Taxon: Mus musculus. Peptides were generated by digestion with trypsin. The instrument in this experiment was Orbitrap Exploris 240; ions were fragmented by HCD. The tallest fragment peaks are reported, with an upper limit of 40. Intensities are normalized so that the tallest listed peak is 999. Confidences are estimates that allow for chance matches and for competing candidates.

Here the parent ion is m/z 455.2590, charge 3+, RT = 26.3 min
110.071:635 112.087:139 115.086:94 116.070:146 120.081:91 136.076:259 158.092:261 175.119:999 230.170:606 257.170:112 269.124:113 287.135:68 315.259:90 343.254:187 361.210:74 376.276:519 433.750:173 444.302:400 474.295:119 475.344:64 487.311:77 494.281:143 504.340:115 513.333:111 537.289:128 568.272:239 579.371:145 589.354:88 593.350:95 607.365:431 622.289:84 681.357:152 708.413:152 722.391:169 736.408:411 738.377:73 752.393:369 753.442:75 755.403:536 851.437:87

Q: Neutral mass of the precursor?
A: 1362.755 Da. Working: subtract the proton mass 1.00728 from the m/z, then multiply by 3.

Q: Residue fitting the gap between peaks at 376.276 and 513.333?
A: With a residue mass of 137.059, histidine (H) matches the gap of 137.057.

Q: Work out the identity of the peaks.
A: 376.276 -> y(1) +K[TMT6plex], 513.333 -> y(2) +H, 257.170 -> y(2)^2, 494.281 -> b(2) +[TMT6plex]-YT, 593.350 -> b(3) +V, 722.391 -> b(4) +E, 851.437 -> b(5) +E, 110.071 -> Imm-H, 136.076 -> Imm-Y, 230.170 -> intact tag

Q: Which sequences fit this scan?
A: {"[TMT6plex]-YTVEEHK[TMT6plex]": 0.98}

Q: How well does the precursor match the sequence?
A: Against the calculated m/z of 455.2589, the error is +0.2 ppm.

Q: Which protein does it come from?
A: GTPase IMAP family member 4 (Gimap4, Q99JY3), residues 126 to 132.

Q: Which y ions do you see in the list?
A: y1 and y2.

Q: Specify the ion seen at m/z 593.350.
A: The annotation at m/z 593.350 is b(3), which stands for the first 3 residues (YTV), charge 1+.